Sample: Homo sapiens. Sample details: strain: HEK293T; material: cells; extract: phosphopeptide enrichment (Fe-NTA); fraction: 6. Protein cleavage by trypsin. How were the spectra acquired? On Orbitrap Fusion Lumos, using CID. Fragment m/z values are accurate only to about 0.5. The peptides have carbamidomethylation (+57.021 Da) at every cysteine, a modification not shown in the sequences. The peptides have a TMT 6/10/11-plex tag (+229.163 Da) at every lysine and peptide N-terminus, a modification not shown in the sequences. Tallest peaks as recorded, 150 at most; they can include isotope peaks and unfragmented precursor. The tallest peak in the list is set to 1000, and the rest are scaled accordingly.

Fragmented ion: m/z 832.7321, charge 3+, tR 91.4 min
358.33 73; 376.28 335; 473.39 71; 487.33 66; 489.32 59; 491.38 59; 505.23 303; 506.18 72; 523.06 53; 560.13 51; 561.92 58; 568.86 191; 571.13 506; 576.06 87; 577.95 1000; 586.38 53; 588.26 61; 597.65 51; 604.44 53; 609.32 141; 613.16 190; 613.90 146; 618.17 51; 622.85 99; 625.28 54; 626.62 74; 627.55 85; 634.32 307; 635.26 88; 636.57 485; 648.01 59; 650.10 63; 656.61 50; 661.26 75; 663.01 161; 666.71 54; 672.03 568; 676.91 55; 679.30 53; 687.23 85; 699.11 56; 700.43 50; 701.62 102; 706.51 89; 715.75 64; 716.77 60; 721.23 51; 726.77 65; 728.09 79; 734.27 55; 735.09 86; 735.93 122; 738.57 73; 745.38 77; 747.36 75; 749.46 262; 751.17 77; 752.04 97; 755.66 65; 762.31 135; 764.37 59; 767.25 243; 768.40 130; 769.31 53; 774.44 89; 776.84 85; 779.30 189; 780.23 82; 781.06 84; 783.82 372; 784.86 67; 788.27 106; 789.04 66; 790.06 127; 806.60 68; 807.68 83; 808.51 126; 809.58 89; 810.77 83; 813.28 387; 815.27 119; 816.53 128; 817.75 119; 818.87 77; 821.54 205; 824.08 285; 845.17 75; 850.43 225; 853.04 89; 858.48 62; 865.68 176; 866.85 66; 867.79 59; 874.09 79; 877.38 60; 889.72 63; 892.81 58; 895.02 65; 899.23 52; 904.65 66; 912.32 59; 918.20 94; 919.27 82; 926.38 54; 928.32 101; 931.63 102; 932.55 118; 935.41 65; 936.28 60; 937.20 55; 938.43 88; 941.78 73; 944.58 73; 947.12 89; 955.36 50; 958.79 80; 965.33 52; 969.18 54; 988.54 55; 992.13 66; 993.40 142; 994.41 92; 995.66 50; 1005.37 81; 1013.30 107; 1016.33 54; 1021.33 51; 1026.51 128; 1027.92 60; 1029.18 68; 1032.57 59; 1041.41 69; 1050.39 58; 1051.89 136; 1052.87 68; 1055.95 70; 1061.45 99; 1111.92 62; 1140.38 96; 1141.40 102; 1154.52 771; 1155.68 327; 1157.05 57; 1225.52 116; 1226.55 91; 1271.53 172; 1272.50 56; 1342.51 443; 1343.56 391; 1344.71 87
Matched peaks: 376.28 = y1, 505.23 = y2, 506.18 = y2 M+1, 571.13 = b8²⁺, 577.95 = y7²⁺, 609.32 = b3, 613.16 = y8²⁺, 622.85 = b10-H3PO4²⁺, 634.32 = y3, 635.26 = y3 M+1, 636.57 = b9²⁺, 672.03 = b10²⁺, 735.93 = b12-H3PO4²⁺, 767.25 = b5, 768.40 = b5 M+1, 850.43 = b13²⁺, 865.68 = y12²⁺, 928.32 = y5, 993.40 = b7, 994.41 = b7 M+1, 1051.89 = b16-H2O²⁺, 1154.52 = y7, 1155.68 = y7 M+1, 1225.52 = y8, 1226.55 = y8 M+1, 1271.53 = b9, 1272.50 = b9 M+1, 1342.51 = b10, 1343.56 = b10 M+1
Interpretation: S(ph)VIGTPEFMAPEMYEEK
ID confidence: more likely than not, 80%
Alternative assignments: SVIGT(ph)PEFMAPEMYEEK (less likely, 20%)
Localization is not certain.
Observed mass: 2495.174 Da